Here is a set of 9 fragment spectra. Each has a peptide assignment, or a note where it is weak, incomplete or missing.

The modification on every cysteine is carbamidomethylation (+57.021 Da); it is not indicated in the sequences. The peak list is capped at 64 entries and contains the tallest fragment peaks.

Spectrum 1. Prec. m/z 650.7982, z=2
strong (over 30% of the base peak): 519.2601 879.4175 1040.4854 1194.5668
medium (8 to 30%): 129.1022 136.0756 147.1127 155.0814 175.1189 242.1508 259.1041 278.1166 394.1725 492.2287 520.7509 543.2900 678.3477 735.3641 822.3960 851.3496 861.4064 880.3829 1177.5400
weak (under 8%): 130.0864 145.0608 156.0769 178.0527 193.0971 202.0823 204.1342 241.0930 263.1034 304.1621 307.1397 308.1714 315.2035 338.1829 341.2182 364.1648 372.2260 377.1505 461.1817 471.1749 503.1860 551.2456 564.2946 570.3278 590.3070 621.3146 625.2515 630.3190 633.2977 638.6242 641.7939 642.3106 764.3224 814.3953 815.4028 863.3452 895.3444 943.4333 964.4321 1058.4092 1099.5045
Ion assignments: 147.1127: y1 +K, 204.1342: y2 +G, 364.1648: y3 +C, 492.2287: y4 +Q, 895.3444: y7 +ECN, 1058.4092: y8 +Y, 129.1022: y1-H2O, 130.0864: y1-NH3, 641.7939: precursor-NH3 2+, 136.0756: immonium Y
Possible identities:
1. KLYECNQCGK isolated at M+1 (prob. 75%)
2. KIYECNQCGK isolated at M+1 (prob. 15%)
Observed mass: 1299.582 Da (M+1 peak)

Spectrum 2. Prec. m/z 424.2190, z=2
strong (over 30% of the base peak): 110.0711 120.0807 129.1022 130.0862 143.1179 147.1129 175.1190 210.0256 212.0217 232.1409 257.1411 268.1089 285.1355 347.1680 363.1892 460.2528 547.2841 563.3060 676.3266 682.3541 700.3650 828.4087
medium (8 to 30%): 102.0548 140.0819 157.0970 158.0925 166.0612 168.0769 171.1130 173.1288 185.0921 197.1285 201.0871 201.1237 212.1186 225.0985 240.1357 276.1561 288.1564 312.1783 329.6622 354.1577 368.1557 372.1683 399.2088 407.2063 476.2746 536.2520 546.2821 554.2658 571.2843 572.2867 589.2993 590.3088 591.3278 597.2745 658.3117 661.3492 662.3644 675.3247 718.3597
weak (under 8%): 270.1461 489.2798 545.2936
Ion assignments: 147.1129: y1 +K, 276.1561: y2 +E, 476.2746: y4 +SL, 563.3060: y5 +S, 700.3650: y6 +H, 285.1355: b2 +FH, 372.1683: b3 +S, 572.2867: b5 +SL, 129.1022: y1-H2O, 130.0862: y1-NH3, 545.2936: y5-H2O, 546.2821: y5-NH3, 682.3541: y6-H2O, 354.1577: b3-H2O, 257.1411: a2, 270.1461: internal SSL-H2O, 288.1564: internal SSL, 102.0548: immonium E, 110.0711: immonium H, 120.0807: immonium F
Possible identities:
1. FHSSLEK (prob. 98%)
Molecular formula: C38H58N10O12
Observed mass: 846.423 Da
Cleavage: one end was not made by the enzyme

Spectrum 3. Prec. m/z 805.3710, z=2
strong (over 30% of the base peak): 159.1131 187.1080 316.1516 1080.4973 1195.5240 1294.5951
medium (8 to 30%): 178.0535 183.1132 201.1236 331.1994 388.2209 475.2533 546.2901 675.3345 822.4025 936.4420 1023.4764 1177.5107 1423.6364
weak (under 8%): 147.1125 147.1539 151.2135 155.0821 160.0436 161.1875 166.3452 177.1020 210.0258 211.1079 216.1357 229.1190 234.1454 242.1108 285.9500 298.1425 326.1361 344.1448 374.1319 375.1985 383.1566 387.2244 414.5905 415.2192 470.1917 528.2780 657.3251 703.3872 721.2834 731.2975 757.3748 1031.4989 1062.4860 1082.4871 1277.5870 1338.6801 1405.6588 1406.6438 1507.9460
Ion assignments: 147.1125: y1 +K, 234.1454: y2 +S, 331.1994: y3 +P, 388.2209: y4 +G, 475.2533: y5 +S, 546.2901: y6 +A, 675.3345: y7 +E, 822.4025: y8 +F, 936.4420: y9 +N, 1023.4764: y10 +S, 1080.4973: y11 +G, 1195.5240: y12 +D, 1294.5951: y13 +V, 1423.6364: y14 +E, 187.1080: b2 +SV, 316.1516: b3 +E, 415.2192: b4 +V, 216.1357: y2-H2O, 528.2780: y6-H2O, 657.3251: y7-H2O, 1062.4860: y11-H2O, 1177.5107: y12-H2O, 298.1425: b3-H2O, 159.1131: a2, 387.2244: a4, 155.0821: internal GP, 201.1236: internal VE-CO, 211.1079: internal VE-H2O, 229.1190: internal VE, 326.1361: internal EVD-H2O, 344.1448: internal EVD, 374.1319: internal DGSN
Possible identities:
1. SVEVDGSNFEASGPSK (prob. 99%)
Molecular formula: C67H104N18O28
Observed mass: 1608.727 Da
Cleavage: one end was not made by the enzyme

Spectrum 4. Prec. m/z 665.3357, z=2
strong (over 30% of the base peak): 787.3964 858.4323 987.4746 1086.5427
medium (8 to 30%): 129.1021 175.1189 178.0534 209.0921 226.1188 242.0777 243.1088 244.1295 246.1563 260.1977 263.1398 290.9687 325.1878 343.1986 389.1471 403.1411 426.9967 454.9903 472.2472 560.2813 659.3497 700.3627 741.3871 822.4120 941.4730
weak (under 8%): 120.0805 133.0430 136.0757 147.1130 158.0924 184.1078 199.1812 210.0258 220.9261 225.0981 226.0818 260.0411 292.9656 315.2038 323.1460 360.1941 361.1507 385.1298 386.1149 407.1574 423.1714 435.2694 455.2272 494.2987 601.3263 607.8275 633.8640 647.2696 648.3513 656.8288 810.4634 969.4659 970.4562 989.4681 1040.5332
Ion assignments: 175.1189: y1 +R, 246.1563: y2 +A, 700.3627: y6, 787.3964: y7 +S, 987.4746: y9 +EA, 1086.5427: y10 +V, 607.8275: y11 2+ +K, 244.1295: b2 +DK, 343.1986: b3 +V, 158.0924: y1-NH3, 455.2272: y4-NH3, 969.4659: y9-H2O, 970.4562: y9-NH3, 226.1188: b2-H2O, 325.1878: b3-H2O, 315.2038: a3, 656.8288: precursor-NH3 2+
Possible identities:
1. DKVEASS[Formyl]LPEAR (prob. 85%)
2. something unlisted (prob. 15%)
Molecular formula: C55H92N16O22
Observed mass: 1328.657 Da

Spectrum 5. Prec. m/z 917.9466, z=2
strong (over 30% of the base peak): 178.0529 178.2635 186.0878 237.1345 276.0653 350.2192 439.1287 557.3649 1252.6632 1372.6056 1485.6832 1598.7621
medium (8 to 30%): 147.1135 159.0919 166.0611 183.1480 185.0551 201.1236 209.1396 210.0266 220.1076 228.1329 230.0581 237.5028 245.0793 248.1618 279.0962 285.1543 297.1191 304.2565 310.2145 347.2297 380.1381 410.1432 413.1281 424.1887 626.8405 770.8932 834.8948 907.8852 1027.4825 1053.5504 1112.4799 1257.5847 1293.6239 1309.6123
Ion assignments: 147.1135: y1 +K, 1027.4825: y9, 1257.5847: y11 +TE, 1372.6056: y12 +D, 1485.6832: y13 +L, 1598.7621: y14 +I, 237.1345: b2 +VH, 350.2192: b3 +I, 209.1396: a2
Possible identities:
1. VHILDTESFES[Formyl]TFGPK (prob. 15%)
2. VHILDTES[Formyl]FESTFGPK (prob. 15%)
3. VHILDTESFEST[Formyl]FGPK (prob. 10%)
4. something unlisted (prob. 60%)
Observed mass: 1833.879 Da

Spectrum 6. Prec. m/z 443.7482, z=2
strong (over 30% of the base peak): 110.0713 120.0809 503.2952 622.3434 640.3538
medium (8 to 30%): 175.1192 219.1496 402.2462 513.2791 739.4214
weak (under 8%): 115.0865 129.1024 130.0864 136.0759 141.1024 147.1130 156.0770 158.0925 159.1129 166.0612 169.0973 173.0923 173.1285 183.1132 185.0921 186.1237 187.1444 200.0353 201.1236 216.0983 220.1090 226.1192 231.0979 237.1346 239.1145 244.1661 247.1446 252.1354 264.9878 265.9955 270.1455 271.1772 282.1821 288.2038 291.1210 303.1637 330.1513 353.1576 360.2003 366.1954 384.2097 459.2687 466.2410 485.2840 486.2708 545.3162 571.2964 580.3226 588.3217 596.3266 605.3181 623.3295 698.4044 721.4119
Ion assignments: 175.1192: y1 +R, 288.2038: y2 +L, 402.2462: y3 +N, 503.2952: y4 +T, 640.3538: y5 +H, 739.4214: y6 +V, 247.1446: b2 +FV, 158.0925: y1-NH3, 271.1772: y2-NH3, 485.2840: y4-H2O, 486.2708: y4-NH3, 622.3434: y5-H2O, 623.3295: y5-NH3, 721.4119: y6-H2O, 366.1954: b3-H2O, 219.1496: a2, 216.0983: internal TN, 237.1346: internal VH, 239.1145: internal HT, 353.1576: internal HTN, 466.2410: internal HTNL, 110.0713: immonium H, 120.0809: immonium F
Possible identities:
1. FVHTNLR (prob. 99%)
Molecular formula: C40H63N13O10
Observed mass: 885.482 Da
Cleavage: one end was not made by the enzyme

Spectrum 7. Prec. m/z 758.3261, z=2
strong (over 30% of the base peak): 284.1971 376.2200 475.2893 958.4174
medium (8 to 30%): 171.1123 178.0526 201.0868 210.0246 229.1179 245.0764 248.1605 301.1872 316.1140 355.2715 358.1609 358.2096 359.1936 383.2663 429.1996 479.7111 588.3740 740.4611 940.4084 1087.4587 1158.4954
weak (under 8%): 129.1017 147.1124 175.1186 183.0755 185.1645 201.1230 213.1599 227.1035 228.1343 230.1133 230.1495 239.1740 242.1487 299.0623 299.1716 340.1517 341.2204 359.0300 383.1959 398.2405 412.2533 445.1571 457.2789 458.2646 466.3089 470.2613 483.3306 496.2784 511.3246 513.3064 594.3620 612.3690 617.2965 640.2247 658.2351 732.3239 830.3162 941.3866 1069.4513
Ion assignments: 147.1124: y1 +K, 301.1872: y3 +PG, 617.2965: y7, 732.3239: y8 +D, 958.4174: y10 +PE, 479.7111: y10 2+, 1087.4587: y11 +E, 1158.4954: y12 +A, 229.1179: b2 +LD, 358.1609: b3 +E, 429.1996: b4 +A, 129.1017: y1-H2O, 940.4084: y10-H2O, 941.3866: y10-NH3, 1069.4513: y11-H2O, 340.1517: b3-H2O, 201.1230: a2, 316.1140: internal DEA, 445.1571: internal DEAE
Possible identities:
1. LDEAEPEDSGGS[Formyl]PGK (prob. 45%)
2. LDEAEPEDS[Formyl]GGSPGK (prob. 45%)
3. something unlisted (prob. 10%)
Observed mass: 1514.638 Da

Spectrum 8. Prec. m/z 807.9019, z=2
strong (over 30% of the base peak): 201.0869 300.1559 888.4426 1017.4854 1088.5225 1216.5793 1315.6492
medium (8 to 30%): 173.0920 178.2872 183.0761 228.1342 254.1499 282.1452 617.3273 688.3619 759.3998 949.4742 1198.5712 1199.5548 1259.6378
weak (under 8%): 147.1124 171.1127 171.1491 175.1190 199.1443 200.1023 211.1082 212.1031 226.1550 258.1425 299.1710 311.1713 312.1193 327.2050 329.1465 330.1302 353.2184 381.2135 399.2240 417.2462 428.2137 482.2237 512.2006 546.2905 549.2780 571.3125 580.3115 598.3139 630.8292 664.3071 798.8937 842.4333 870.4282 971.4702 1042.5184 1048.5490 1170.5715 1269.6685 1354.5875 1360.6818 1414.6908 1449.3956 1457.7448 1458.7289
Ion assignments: 175.1190: y1 +R, 417.2462: y3 +IT[Formyl], 546.2905: y4 +E, 617.3273: y5 +A, 688.3619: y6 +A, 759.3998: y7 +A, 888.4426: y8 +E, 1017.4854: y9 +E, 1088.5225: y10 +A, 1216.5793: y11 +Q, 1315.6492: y12 +V, 201.0869: b2 +EA, 300.1559: b3 +V, 399.2240: b4 +V, 598.3139: b6 +QA, 870.4282: y8-H2O, 1199.5548: y11-NH3, 183.0761: b2-H2O, 282.1452: b3-H2O, 381.2135: b4-H2O, 580.3115: b6-H2O, 173.0920: a2, 798.8937: precursor-H2O 2+, 171.1127: internal AV, 171.1491: internal VV-CO, 199.1443: internal VV, 200.1023: internal QA, 228.1342: internal VQ, 299.1710: internal VQA, 312.1193: internal AEE-H2O, 327.2050: internal VVQ, 329.1465: internal QAE, 330.1302: internal AEE, 428.2137: internal VQAE
Possible identities:
1. EAVVQAEEAAAEIT[Formyl]R (prob. 85%)
2. something unlisted (prob. 15%)
Molecular formula: C67H111N19O27
Observed mass: 1613.789 Da

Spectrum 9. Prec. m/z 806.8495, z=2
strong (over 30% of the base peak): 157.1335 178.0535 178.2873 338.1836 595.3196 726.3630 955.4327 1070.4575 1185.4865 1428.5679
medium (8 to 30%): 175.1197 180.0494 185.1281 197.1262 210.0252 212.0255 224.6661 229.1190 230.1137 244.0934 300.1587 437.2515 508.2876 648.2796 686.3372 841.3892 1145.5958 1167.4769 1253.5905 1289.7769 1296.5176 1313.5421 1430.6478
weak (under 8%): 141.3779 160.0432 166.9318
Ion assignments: 175.1197: y1 +R, 338.1836: y2 +Y, 437.2515: y3 +V, 508.2876: y4 +A, 595.3196: y5 +S, 726.3630: y6 +M, 841.3892: y7 +D, 955.4327: y8 +N, 1070.4575: y9 +D, 1185.4865: y10 +S[Formyl], 1313.5421: y11 +Q, 1428.5679: y12 +D, 185.1281: b2 +AL, 300.1587: b3 +D, 1167.4769: y10-H2O, 1296.5176: y11-NH3, 648.2796: y11-H2O 2+, 157.1335: a2, 229.1190: internal LD, 244.0934: internal DQ
Possible identities:
1. ALDQS[Formyl]DNDMSAVYR (prob. 90%)
Molecular formula: C65H101N19O27S
Observed mass: 1611.684 Da

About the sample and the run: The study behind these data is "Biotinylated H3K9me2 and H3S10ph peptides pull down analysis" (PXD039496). The sample material stems from Mus musculus. The enzyme used for digestion was trypsin. Analysis was carried out on Orbitrap Fusion Lumos. The software merged each recognised isotope cluster into one peak at charge 1.